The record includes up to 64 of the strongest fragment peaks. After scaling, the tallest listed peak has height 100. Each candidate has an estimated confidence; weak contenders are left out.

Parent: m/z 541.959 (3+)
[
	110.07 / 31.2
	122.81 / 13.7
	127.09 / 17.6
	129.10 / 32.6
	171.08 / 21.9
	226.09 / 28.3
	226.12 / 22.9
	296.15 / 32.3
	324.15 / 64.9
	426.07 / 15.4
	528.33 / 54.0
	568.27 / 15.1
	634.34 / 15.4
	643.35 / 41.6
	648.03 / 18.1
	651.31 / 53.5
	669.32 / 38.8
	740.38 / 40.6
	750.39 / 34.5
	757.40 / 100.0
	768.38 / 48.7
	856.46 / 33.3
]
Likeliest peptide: HWPFTVVNDAGRPK
Conf.: 0.90
Next best: -
PTMs: none; Explained intensity: 80%; Source protein: Heat shock cognate 71 kDa protein (HSPA8, A0A6J0TKE3); Protein's organism: Pogona vitticeps
Fragment annotation:
[
	110.07 / 31.2 "imm(H)"
	122.81 / 13.7 "unassigned"
	127.09 / 17.6 "unassigned"
	129.10 / 32.6 "y_1-H2O"
	171.08 / 21.9 "unassigned"
	226.09 / 28.3 "unassigned"
	226.12 / 22.9 "unassigned"
	296.15 / 32.3 "a_2"
	324.15 / 64.9 "b_2"
	426.07 / 15.4 "unassigned"
	528.33 / 54.0 "y_5"
	568.27 / 15.1 "b_4"
	634.34 / 15.4 "unassigned"
	643.35 / 41.6 "y_6"
	648.03 / 18.1 "unassigned"
	651.31 / 53.5 "b_5-H2O"
	669.32 / 38.8 "b_5"
	740.38 / 40.6 "y_7-NH3"
	750.39 / 34.5 "b_6-H2O"
	757.40 / 100.0 "y_7"
	768.38 / 48.7 "b_6"
	856.46 / 33.3 "y_8"
]

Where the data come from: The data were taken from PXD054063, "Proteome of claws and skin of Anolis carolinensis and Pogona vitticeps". Species listed for the study: Anolis carolinensis and Pogona vitticeps. Sample details: material: back skin. Proteins were digested with trypsin. Instrument used: Orbitrap Exploris 480. Fragmentation used: HCD.